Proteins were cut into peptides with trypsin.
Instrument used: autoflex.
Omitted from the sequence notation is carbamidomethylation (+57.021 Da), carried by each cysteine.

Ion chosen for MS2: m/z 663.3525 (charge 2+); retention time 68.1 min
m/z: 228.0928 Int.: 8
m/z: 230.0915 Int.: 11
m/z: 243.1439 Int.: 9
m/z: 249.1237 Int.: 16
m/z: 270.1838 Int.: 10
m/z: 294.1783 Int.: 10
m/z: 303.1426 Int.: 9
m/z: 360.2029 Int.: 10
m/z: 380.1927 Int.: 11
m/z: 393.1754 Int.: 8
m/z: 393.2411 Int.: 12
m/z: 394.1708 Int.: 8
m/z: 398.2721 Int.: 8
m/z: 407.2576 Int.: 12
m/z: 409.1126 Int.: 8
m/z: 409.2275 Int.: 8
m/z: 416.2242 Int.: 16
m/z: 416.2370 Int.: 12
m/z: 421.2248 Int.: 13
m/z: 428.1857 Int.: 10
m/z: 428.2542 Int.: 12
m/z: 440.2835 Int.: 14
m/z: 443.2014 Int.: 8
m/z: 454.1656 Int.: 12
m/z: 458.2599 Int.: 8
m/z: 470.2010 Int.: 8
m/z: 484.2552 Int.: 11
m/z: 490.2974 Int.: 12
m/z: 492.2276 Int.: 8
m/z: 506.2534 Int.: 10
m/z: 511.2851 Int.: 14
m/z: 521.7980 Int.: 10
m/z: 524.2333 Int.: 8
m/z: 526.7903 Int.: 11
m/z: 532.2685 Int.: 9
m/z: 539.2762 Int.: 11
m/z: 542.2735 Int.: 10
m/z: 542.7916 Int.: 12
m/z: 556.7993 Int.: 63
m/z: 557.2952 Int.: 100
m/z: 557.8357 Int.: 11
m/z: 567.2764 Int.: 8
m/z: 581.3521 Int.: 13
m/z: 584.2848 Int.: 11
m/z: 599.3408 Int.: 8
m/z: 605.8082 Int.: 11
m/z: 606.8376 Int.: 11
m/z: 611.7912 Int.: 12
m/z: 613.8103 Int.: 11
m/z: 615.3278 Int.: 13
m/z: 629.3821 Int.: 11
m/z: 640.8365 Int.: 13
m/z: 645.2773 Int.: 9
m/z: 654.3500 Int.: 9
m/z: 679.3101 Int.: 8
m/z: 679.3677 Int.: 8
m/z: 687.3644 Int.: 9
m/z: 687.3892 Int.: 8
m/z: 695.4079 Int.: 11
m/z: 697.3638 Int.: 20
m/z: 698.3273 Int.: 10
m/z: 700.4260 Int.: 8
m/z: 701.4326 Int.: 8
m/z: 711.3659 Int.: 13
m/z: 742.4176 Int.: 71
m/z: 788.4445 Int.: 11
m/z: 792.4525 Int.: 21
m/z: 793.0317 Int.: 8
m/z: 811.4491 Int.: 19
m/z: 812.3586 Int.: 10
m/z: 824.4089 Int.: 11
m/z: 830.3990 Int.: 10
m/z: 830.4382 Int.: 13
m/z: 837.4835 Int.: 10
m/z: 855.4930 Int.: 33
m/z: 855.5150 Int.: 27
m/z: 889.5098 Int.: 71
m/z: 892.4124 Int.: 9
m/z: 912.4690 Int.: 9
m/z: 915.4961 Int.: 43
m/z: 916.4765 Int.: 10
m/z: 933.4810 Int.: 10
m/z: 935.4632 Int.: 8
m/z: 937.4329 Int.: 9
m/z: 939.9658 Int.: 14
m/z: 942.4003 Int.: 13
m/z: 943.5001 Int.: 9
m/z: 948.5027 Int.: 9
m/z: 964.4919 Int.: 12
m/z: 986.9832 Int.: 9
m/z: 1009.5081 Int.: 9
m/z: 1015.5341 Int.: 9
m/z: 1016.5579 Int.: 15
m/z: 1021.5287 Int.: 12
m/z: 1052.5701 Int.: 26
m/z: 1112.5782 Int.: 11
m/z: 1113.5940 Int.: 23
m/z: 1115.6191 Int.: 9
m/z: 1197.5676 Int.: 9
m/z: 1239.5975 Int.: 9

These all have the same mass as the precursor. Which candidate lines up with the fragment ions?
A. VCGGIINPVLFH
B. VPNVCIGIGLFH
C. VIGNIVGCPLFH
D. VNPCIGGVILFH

D fits best. Number of matched b and y ions: 3 for A, 5 for B, 4 for C and 11 for D.

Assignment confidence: high
Fragment ions: 303.1426: y2 | 416.2242: y3 | 428.2542: y8++ | 454.1656: b4-NH3 | 556.7993: y10++ | 584.2848: b5 | 613.8103: y11++ | 654.3500: p-H2O++ | 698.3273: b7 | 742.4176: y7 | 855.5150: y8 | 1015.5341: y9 | 1112.5782: y10